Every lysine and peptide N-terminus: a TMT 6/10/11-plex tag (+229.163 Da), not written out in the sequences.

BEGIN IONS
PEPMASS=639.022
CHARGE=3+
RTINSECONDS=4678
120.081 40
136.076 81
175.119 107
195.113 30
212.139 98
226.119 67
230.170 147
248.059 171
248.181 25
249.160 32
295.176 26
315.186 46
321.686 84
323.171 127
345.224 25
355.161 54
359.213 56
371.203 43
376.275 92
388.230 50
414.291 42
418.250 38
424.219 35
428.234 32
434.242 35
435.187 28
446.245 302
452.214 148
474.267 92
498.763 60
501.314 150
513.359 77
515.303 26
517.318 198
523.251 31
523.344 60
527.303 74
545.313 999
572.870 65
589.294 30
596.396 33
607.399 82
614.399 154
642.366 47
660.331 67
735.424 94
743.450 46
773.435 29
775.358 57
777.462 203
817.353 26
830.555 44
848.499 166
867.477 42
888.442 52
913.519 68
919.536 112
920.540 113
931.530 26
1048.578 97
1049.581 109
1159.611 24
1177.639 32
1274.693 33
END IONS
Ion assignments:
y1: 175.119
y3: 388.230
y4: 501.314
y5: 614.399
y6: 777.462
y7: 848.499
y8: 919.536
y9: 1048.578
b1: 359.213
b2: 446.245
b3: 545.313
b4: 642.366
b6: 867.477
y3-17: 371.203
y10-17: 1159.611
b2-18: 428.234
b3-18: 527.303
a2: 418.250
a3: 517.318
int(PP): 195.113
int(PQ): 226.119
int(PPQ): 323.171
int(PQE): 355.161
int(EAAY): 435.187
int(PPQE): 452.214
int(PPQEA): 523.251
Y immonium: 136.076
whole tag: 230.170
y8 iso1: 920.540
y9 iso1: 1049.581
What it could be:
1. ESVPPQEAAYIINVR, probability 99%
Molecular formula: C83[13C]4H140N21[15N]O26
Theoretical neutral mass: 1914.0414 Da
Bond coverage: 12 of 14
Source protein: Fasciclin-3 (Fas3, P15278)
Location: 220-234
Measured neutral mass: 1914.044 Da
Stretches of unproven order: P5-Q6, N13-V14

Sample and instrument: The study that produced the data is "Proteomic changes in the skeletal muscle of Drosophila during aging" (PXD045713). Source organism: Drosophila melanogaster. Digestion was done with trypsin. MS2 spectra: HCD, acquired on Orbitrap Fusion.